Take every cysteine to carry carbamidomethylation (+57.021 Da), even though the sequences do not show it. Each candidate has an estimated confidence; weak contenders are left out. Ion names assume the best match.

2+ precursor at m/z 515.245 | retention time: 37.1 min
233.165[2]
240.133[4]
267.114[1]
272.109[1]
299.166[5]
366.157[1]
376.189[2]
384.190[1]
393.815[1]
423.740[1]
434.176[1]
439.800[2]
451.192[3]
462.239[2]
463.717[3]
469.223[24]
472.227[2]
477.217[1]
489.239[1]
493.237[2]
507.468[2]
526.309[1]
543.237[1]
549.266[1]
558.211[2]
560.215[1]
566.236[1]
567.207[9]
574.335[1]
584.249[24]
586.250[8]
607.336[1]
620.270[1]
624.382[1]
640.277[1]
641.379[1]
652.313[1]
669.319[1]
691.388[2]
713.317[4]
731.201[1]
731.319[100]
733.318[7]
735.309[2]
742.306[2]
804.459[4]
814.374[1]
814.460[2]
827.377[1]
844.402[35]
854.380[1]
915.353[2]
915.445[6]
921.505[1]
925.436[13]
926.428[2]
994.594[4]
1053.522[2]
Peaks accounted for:
y3	469.22
y4	584.25
y5	731.32
y6	844.40
y7	915.45
y4-18	566.24
y6-17	827.38
int. IFD	376.19
Likeliest peptide: NAIFDYMR [very high]
Chemical formula: C46H68N12O13S | Share of listed intensity explained: 62% | Bond coverage: 5 of 7 | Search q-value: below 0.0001 | Protein match: Amino acid/amide ABC transporter substrate-binding protein, HAAT family (SAMN05444388_105126, A0A1M5NUA1) | Measured neutral mass: 1028.475 Da | Residues the ladder does not order: Y6-R8

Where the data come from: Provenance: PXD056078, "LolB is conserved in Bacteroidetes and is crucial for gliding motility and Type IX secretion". Species of origin: Flavobacterium johnsoniae. Digestion: trypsin. Mass spectrometer: timsTOF Pro.